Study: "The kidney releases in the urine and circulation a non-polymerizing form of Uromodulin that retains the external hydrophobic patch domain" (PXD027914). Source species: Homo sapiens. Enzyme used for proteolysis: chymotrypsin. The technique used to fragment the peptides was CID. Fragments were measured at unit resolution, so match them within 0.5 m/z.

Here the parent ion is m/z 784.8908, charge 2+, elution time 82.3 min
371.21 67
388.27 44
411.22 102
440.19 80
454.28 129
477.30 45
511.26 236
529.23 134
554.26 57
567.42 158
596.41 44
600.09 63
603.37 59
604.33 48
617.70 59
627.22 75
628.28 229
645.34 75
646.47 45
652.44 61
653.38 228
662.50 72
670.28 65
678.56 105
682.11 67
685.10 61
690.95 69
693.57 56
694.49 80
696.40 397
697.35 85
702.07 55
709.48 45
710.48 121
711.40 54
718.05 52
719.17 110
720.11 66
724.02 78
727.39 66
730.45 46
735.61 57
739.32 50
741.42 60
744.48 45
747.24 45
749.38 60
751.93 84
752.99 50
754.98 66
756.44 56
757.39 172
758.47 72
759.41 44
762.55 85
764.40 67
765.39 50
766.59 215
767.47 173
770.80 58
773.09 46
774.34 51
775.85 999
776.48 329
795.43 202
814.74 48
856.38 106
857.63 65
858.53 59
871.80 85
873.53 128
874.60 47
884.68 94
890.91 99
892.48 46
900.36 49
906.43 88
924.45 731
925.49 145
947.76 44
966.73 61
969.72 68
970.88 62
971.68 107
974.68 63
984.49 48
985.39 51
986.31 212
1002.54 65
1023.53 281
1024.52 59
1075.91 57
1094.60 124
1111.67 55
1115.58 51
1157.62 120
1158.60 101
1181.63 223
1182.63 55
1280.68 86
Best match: QC[Carbamidomethyl]VSAVEVEIHAGGL - 99%
Modified residues: carbamidomethylation on C2 | Chemical formula: C66H109N19O23S | Theoretical neutral mass: 1567.7664 Da | Precursor mass error: +0.4 ppm | Explained intensity: 49% | Backbone bonds with an ion: 9 of 14 | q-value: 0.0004 | Order taken from the database: Q1-C2, H11-L15
Assigned peaks:
775.85	prec-H2O^2
924.45	y9
696.40	y7
1023.53	y10
628.28	b6-NH3
1181.63	y12
795.43	y8
757.39	b7-NH3
567.42	y6
925.49	y9+i
529.23	b5-NH3
454.28	y5
873.53	b8
1094.60	y11
856.38	b8-NH3
906.43	y9-H2O
1280.68	y13
697.35	y7+i
645.34	b6
627.22	b6-H2O
758.47	b7-NH3+i
371.21	b3-NH3
1002.54	b9
1024.52	y10+i
756.44	b7-H2O
1182.63	y12+i
774.34	b7
985.39	b9-NH3
1115.58	b10
984.49	b9-H2O
874.60	b8+i
388.27	b3